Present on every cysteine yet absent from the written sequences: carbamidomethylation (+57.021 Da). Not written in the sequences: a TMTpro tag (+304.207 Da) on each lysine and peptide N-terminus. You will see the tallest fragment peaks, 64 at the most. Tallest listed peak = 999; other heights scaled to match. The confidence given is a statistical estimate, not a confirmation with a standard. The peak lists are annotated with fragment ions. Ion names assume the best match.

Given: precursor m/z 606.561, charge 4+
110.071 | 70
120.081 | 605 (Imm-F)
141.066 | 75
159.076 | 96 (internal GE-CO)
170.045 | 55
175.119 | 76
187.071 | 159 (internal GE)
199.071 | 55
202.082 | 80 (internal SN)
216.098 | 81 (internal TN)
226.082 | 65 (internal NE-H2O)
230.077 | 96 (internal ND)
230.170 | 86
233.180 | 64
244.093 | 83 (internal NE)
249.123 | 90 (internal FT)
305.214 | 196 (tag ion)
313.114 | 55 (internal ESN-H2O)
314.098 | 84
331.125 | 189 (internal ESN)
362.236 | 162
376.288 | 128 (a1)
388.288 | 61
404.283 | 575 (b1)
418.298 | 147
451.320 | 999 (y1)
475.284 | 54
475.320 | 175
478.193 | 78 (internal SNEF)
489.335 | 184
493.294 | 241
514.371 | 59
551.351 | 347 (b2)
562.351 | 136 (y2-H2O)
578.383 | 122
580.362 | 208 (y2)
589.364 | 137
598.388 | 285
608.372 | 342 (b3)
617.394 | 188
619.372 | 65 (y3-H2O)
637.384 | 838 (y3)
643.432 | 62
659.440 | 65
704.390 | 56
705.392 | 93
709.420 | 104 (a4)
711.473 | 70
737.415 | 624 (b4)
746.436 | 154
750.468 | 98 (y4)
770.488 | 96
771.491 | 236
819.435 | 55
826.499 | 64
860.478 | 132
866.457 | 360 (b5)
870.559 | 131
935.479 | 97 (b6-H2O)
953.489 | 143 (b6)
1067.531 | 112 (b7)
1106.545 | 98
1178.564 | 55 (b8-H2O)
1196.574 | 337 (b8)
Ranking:
1. VFGEESNEFTNDLGEK (confident, 99%)
Modifications: only the fixed ones
Elemental formula: C94[13C]14H165N21[15N]4O37
Monoisotopic mass: 2422.2149 Da
Explained intensity: 67%
From protein: inositol-1,4-bisphosphate 1-phosphatase (Inpp1, A0ABK0LV86)
Protein positions: 123-138
Protein's organism: Rattus norvegicus
Order not fixed by the main ion series: F9-D12
Likely co-fragmented peptide: GLNDNQVQQLLLR/3 at m/z 605.69, with 175.12: y1, 475.32: b2, 514.37: y4, 589.36: b3, 704.39: b4, 770.49: y6

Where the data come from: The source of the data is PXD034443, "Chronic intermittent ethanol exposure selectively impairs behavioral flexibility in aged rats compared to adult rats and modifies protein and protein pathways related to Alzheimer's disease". Organism of origin: Rattus norvegicus. The sample: material: hippocampus; time: aged (70 weeks old at start); tmt mix: ethanol gavage and water gavage rats; fraction: 17. The proteins had been digested by trypsin. MS instrument: Q Exactive HF.